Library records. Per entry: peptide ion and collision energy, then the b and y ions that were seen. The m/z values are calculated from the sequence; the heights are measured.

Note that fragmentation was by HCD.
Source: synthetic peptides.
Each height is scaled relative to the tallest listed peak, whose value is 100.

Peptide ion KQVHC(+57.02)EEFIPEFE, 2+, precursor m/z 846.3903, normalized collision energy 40
148.06 / 46% "y1", 257.16 / 4% "b2", 295.13 / 100% "y2", 356.23 / 9% "b3", 391.68 / 7% "b6^2+", 424.17 / 4% "y3", 456.21 / 20% "b7^2+", 493.29 / 24% "b4", 521.22 / 38% "y4", 529.74 / 12% "b8^2+"
586.28 / 2% "b9^2+", 634.31 / 1% "y5", 653.32 / 9% "b5", 782.36 / 9% "b6", 911.40 / 23% "b7", 1058.47 / 26% "b8", 1171.56 / 11% "b9"

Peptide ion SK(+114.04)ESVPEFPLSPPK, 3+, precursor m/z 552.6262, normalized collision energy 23
147.11 / 2% "y1", 244.17 / 1% "y2", 319.70 / 49% "y6^2+", 323.16 / 1% "b5^2+", 330.18 / 2% "b2", 341.22 / 12% "y3", 371.69 / 5% "b6^2+", 393.23 / 21% "y7^2+", 428.25 / 7% "y4", 436.21 / 6% "b7^2+"
459.22 / 2% "b3", 506.28 / 100% "y9^2+", 509.75 / 6% "b8^2+", 541.33 / 5% "y5", 546.25 / 5% "b4", 558.27 / 2% "b9^2+", 638.39 / 72% "y6", 645.32 / 62% "b5", 742.37 / 1% "b6", 785.46 / 19% "y7"
871.42 / 34% "b7", 914.50 / 6% "y8", 1011.55 / 10% "y9", 1018.48 / 15% "b8"

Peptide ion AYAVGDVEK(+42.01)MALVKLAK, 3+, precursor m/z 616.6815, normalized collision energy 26
147.11 / 2% "y1", 218.15 / 2% "y2", 235.11 / 21% "b2", 306.14 / 14% "b3", 331.23 / 2% "y3", 459.33 / 3% "y4", 586.86 / 1% "y10^2+", 636.39 / 6% "y11^2+", 693.90 / 5% "y12^2+", 722.42 / 55% "y13^2+"
742.52 / 3% "y7", 771.95 / 37% "y14^2+", 807.47 / 100% "y15^2+", 873.56 / 4% "y8", 889.00 / 3% "y16^2+", 1043.66 / 3% "y9", 1172.71 / 3% "y10"

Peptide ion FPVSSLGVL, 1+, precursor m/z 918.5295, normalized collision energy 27
245.13 / 8% "b2", 288.19 / 3% "y3", 344.20 / 12% "b3", 401.28 / 3% "y4", 431.23 / 20% "b4", 488.31 / 2% "y5", 518.26 / 16% "b5", 575.34 / 12% "y6", 631.34 / 44% "b6", 688.37 / 39% "b7"
771.46 / 8% "y8", 787.43 / 100% "b8"

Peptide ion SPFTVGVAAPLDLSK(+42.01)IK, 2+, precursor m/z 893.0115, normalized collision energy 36
147.11 / 8% "y1", 185.09 / 50% "b2", 260.20 / 13% "y2", 332.16 / 43% "b3", 430.30 / 38% "y3", 433.21 / 48% "b4", 478.29 / 1% "y8^2+", 517.33 / 58% "y4", 532.28 / 7% "b5", 589.30 / 16% "b6"
630.42 / 53% "y5", 688.37 / 6% "b7", 727.43 / 1% "y14^2+", 745.45 / 29% "y6", 759.40 / 4% "b8", 830.44 / 5% "b9", 858.53 / 6% "y7", 955.58 / 100% "y8", 1026.62 / 43% "y9", 1097.66 / 47% "y10"
1196.72 / 11% "y11", 1253.75 / 49% "y12", 1352.81 / 14% "y13", 1453.86 / 6% "y14", 1600.93 / 1% "y15"

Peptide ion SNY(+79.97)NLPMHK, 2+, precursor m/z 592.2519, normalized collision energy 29
147.11 / 11% "y1", 202.08 / 21% "b2", 284.17 / 20% "y2", 415.21 / 6% "y3", 445.11 / 18% "b3", 491.71 / 9% "y7^2+", 512.26 / 100% "y4", 519.20 / 1% "b8^2+", 548.74 / 14% "y8^2+", 559.15 / 21% "b4"
625.35 / 15% "y5", 672.24 / 25% "b5", 739.39 / 18% "y6", 769.29 / 1% "b6", 982.42 / 30% "y7", 1037.39 / 6% "b8"